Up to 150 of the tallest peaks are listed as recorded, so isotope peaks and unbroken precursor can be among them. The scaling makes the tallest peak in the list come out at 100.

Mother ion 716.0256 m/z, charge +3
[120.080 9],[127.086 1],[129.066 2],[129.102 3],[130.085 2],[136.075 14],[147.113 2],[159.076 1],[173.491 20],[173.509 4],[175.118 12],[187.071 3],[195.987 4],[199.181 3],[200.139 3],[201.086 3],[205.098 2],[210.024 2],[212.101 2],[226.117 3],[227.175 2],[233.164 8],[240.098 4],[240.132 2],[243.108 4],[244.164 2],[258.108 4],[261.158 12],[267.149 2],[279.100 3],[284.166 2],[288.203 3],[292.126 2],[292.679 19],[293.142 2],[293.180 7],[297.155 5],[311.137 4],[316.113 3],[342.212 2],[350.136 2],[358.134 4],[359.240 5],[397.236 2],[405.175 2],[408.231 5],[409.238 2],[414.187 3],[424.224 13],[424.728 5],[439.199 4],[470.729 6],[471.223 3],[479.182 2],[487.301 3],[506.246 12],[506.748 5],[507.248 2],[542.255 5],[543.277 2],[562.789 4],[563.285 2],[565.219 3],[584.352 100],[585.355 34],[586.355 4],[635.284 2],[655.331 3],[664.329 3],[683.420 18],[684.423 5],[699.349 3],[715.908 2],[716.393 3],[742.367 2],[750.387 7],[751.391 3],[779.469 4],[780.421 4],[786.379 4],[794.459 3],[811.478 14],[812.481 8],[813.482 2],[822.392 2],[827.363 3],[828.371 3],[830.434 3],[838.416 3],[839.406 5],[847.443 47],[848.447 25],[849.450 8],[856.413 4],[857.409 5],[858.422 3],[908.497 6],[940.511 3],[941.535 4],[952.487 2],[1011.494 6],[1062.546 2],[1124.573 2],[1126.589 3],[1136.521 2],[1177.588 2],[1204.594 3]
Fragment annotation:
- 120.080: immonium F
- 136.075: immonium Y
- 159.076: int. SA
- 175.118: y1
- 187.071: int. DA
- 201.086: int. AE
- 226.117: int. PQ
- 233.164: a2
- 240.098: int. EQ-H2O
- 258.108: int. EQ
- 261.158: b2
- 279.100: int. YD
- 284.166: y5-NH3^2+
- 288.203: y2
- 292.679: y5^2+
- 293.180: y5^2+ iso1
- 297.155: int. PQA
- 311.137: int. FY
- 316.113: int. DAE
- 342.212: y6^2+
- 350.136: int. AYD
- 359.240: y3
- 408.231: b3
- 409.238: b3 iso1
- 439.199: int. FYQ
- 487.301: y4
- 584.352: y5
- 585.355: y5 iso1
- 586.355: y5 iso2
- 683.420: y6
- 684.423: y6 iso1
- 699.349: b5
- 786.379: b6
- 794.459: y7-NH3
- 811.478: y7
- 812.481: y7 iso1
- 813.482: y7 iso2
- 839.406: b7-H2O
- 857.409: b7
- 940.511: y8
- 1126.589: y10
Proposed peptide: IFFYQSAYDAEQVPQALR
Chance of being right: 0.99
Alternative assignments: none found
PTMs: none
Calculated mass: 2145.0531 Da
Precursor error: +0.9 ppm
Matched intensity: 54%
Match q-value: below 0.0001
Organism: Mus musculus

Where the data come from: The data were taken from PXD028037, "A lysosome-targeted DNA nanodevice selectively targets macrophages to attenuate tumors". Sample source (organism): Mus musculus. The peptides result from digestion with trypsin. The measurements used Orbitrap Fusion Lumos as the mass spectrometer and HCD for fragmentation.